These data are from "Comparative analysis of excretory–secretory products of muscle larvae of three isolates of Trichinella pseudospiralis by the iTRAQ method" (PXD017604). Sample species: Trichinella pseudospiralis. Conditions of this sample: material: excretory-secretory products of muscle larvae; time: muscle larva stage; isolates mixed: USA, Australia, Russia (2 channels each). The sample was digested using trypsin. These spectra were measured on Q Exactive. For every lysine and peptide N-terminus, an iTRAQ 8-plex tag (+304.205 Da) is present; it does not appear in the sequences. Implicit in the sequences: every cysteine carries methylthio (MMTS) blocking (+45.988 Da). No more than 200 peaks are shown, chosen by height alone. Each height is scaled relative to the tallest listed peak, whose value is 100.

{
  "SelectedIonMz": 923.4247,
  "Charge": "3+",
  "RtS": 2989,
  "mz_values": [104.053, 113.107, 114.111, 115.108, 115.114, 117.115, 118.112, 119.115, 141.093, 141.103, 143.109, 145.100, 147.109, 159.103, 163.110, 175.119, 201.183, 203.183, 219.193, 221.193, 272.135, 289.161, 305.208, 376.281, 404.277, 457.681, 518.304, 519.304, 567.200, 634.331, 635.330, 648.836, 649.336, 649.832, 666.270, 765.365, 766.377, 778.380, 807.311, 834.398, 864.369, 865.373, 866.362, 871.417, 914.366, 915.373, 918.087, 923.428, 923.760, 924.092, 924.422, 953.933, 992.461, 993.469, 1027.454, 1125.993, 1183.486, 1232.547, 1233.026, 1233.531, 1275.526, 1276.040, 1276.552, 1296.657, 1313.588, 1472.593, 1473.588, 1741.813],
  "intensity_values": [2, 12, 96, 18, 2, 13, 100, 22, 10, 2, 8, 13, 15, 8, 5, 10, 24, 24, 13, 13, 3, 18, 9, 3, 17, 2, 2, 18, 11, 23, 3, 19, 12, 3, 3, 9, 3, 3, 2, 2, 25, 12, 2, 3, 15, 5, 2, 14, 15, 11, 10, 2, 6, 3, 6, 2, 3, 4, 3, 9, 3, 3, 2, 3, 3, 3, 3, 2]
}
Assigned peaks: [(175.12, "y1 +R"), (289.16, "y2 +N"), (567.20, "y4 +CE"), (666.27, "y5 +V"), (864.37, "y7 +PT"), (1296.66, "y8 +K"), (648.84, "y8²⁺"), (778.38, "y11²⁺ +GSD"), (1741.81, "y13 +GE"), (871.42, "y13²⁺"), (404.28, "b1 +V"), (519.30, "b2 +D"), (634.33, "b3 +D"), (765.37, "b4 +M"), (914.37, "b5 +C"), (1027.45, "b6 +I"), (1472.59, "b11"), (272.14, "y2-NH3"), (834.40, "y12-NH3²⁺"), (992.46, "b13-H2O²⁺"), (376.28, "a1"), (923.43, "precursor³⁺"), (104.05, "Imm-M"), (113.11, "reporter ion"), (114.11, "reporter ion"), (115.11, "reporter ion"), (115.11, "reporter ion"), (117.12, "reporter ion"), (118.11, "reporter ion"), (119.12, "reporter ion"), (635.33, "b3 M+1"), (649.34, "y8²⁺ M+1"), (649.83, "y8²⁺ M+2"), (865.37, "y7 M+1"), (915.37, "b5 M+1"), (923.76, "precursor³⁺ M+1"), (924.09, "precursor³⁺ M+2"), (924.42, "precursor³⁺ M+3"), (1473.59, "b11 M+1")]
Suggested sequence: VDDMCIGEGSDKPTVCENR, probability 99%
Molecular formula: C97[13C]14H186N30[15N]2O39S5 | Monoisotopic mass: 2767.2569 Da | Error: -1.7 ppm | Share of listed intensity explained: 74% | Bonds covered: 13 of 18 | Source protein: GLIPR1-like protein 1 (GLIPR1L1, A0A0V0YLN9) | Residues: 339-357 | Protein's organism: Trichinella pseudospiralis | Precursor neutral mass: 2767.252 Da | Order not fixed by the main ion series: G7-E8, G9-D11, P13-T14, C16-E17